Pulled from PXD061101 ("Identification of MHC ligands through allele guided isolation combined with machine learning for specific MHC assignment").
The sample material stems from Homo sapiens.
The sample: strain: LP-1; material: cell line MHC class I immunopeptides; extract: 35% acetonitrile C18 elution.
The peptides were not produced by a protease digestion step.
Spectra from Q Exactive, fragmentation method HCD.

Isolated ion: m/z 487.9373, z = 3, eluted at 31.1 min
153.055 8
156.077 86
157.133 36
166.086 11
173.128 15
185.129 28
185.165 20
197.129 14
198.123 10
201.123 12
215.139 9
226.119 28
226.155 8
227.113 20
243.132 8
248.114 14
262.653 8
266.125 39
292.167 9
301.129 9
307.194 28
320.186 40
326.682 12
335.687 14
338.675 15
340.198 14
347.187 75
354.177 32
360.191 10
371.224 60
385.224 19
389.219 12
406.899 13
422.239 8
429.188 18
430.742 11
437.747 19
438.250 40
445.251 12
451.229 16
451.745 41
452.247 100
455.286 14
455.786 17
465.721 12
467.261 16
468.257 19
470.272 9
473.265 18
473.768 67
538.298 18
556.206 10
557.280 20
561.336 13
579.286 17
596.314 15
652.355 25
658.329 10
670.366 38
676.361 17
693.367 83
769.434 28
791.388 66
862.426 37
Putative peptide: GAHYKLVPQQLAH
Posterior probability: 99%
Chemical formula: C67H104N20O17
Error: +0.8 ppm
Explained intensity: 44%
Bonds covered: 11 of 12
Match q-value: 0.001
Protein match: Cytochrome c oxidase subunit 5B, mitochondrial (COX5B, P10606)
Protein positions: 117-129
Protein's organism: Homo sapiens
Annotation: 156.08 is y1, 227.11 is y2, 340.20 is y3, 468.26 is y4, 596.31 is y5, 693.37 is y6, 347.19 is y6^2, 445.25 is y11^3, 266.13 is b3, 429.19 is b4, 557.28 is b5, 670.37 is b6, 335.69 is b6^2, 769.43 is b7, 385.22 is b7^2, 451.23 is y4-17, 226.12 is y4-17^2, 579.29 is y5-17, 338.68 is y6-17^2, 248.11 is b3-18, 652.36 is b6-18, 326.68 is b6-18^2, 354.18 is internal-PQQ, 467.26 is internal-PQQL, 538.30 is internal-PQQLA